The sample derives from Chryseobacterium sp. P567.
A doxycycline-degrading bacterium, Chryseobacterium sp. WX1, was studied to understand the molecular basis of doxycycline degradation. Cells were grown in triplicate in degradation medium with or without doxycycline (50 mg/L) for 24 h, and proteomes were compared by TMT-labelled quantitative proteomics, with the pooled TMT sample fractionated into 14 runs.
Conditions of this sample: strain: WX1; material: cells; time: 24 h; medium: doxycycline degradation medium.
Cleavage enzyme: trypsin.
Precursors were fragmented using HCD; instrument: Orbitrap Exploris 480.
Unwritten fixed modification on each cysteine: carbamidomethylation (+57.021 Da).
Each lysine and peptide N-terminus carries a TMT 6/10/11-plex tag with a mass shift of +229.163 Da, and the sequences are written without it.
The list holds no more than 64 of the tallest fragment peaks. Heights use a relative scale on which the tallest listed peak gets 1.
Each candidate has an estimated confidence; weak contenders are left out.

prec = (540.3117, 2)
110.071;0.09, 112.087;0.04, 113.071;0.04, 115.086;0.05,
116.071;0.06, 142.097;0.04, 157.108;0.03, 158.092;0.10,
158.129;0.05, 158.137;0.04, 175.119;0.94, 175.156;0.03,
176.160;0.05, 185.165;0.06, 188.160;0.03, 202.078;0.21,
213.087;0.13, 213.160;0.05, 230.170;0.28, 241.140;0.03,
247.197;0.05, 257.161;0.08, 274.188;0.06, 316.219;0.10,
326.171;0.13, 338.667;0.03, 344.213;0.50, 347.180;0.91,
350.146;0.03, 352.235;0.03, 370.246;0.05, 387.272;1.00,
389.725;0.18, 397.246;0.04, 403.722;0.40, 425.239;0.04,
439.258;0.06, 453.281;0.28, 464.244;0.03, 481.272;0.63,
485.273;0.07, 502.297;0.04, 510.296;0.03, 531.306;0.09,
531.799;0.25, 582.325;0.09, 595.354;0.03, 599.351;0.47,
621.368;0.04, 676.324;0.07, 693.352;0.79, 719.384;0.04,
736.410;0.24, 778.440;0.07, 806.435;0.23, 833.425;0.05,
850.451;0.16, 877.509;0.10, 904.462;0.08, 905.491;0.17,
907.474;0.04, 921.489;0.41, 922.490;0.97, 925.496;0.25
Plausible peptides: {"NHPDLVR": "99%"}
Modifications: only the fixed ones; Calculated monoisotopic mass: 1078.6086 Da; Precursor error: +0.2 ppm; Matched intensity: 72%; Backbone bonds with an ion: 6 of 6; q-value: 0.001; Precursor neutral mass: 1078.609 Da; Residues the ladder does not order: none
What each peak is:
110.07  imm(H)
112.09  imm(R-NH3)
157.11  y1-H2O
158.09  y1-NH3
175.12  y1
185.17  int(LV-CO)
213.09  int(PD)
213.16  int(LV)
230.17  cleaved tag
257.16  y2-NH3
274.19  y2
316.22  a1
326.17  int(PDL)
338.67  b4-NH3++
344.21  b1
347.18  b4++
350.15  int(HPD)
370.25  y3-NH3
387.27  y3
403.72  b5++
425.24  int(PDLV)
453.28  a2
464.24  b2-NH3
481.27  b2
485.27  y4-NH3
502.30  y4
531.31  precursor-H2O++
531.80  precursor-NH3++
582.33  y5-NH3
599.35  y5
676.32  b4-NH3
693.35  b4
719.38  y6-NH3
736.41  y6
778.44  a5
806.44  b5